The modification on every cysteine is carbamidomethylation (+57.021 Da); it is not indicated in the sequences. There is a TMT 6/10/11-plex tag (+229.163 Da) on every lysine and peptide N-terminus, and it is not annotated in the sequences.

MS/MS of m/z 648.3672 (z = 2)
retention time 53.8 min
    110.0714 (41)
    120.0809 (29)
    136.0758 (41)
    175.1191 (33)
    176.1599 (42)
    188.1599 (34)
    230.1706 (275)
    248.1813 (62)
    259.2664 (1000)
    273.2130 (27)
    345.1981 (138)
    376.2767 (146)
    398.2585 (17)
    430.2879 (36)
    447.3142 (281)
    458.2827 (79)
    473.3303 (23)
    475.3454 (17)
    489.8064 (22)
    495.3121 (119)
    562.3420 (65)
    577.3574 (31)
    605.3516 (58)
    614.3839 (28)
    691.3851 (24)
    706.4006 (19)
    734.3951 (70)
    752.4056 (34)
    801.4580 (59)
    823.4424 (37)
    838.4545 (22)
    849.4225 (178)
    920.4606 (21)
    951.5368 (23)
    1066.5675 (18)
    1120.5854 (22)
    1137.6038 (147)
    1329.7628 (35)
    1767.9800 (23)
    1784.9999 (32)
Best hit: LDFEDAK (about even, 60%) or DLFEDAK (less likely, 35%)
Matched peaks, taking the likeliest candidate:
m/z 120.08: imm. F
m/z 230.17: tag ion
m/z 376.28: y1
m/z 430.29: a2
m/z 447.31: y2
m/z 458.28: b2
m/z 562.34: y3
m/z 577.36: a3
m/z 605.35: b3
m/z 691.39: y4
m/z 706.40: a4
m/z 734.40: b4
m/z 838.45: y5
m/z 849.42: b5
m/z 920.46: b6

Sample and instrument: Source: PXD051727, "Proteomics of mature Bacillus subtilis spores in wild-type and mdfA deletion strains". The sample was taken from Bacillus subtilis PY79. Digestion: trypsin. Mass spectrometer used: Orbitrap Fusion.